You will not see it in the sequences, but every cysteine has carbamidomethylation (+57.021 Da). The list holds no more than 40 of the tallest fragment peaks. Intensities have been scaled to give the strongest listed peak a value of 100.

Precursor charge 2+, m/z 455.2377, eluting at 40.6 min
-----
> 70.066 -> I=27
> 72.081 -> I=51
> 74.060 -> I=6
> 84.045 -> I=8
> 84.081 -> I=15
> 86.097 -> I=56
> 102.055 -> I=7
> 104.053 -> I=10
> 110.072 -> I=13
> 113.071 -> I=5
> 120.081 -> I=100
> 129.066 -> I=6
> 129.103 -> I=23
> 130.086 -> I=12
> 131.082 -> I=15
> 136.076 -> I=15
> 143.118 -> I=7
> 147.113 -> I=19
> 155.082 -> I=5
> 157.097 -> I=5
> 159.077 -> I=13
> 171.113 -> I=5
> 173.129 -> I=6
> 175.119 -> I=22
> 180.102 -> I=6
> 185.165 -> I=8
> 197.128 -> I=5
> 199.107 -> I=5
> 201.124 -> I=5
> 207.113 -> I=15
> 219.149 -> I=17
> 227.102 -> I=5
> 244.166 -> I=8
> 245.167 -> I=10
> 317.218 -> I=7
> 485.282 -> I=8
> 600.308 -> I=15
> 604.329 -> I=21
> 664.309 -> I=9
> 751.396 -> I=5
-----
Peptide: ASFGTEGLK, probability 0.98
PTMs: none
Formula: C40H64N10O14
Intensity explained: 53%
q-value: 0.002
Protein's organism: Mus musculus
Measured neutral mass: 908.461 Da
Residues the ladder does not order: A1-S2, G4-E6, G7-L8
Annotation:
m/z 120.081: imm. F
m/z 86.097: imm. L/I
m/z 129.103: y1-H2O
m/z 604.329: y6
m/z 147.113: y1
m/z 84.081: imm. K-NH3
m/z 131.082: a2
m/z 159.077: b2
m/z 130.086: y1-NH3
m/z 84.045: imm. E-H2O
m/z 143.118: int(GL-CO)
m/z 317.218: y3
m/z 102.055: imm. E
m/z 74.060: imm. T
m/z 171.113: int(GL)
m/z 751.396: y7

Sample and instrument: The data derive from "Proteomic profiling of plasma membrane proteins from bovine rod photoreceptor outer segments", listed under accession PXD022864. Organisms in this study: Bos taurus and Mus musculus. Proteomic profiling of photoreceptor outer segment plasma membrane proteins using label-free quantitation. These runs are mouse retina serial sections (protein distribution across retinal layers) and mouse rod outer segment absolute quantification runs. Sample details: material: retina serial section; section number: 4. For digestion, trypsin was used. Instrument: Q Exactive HF; fragmentation: HCD.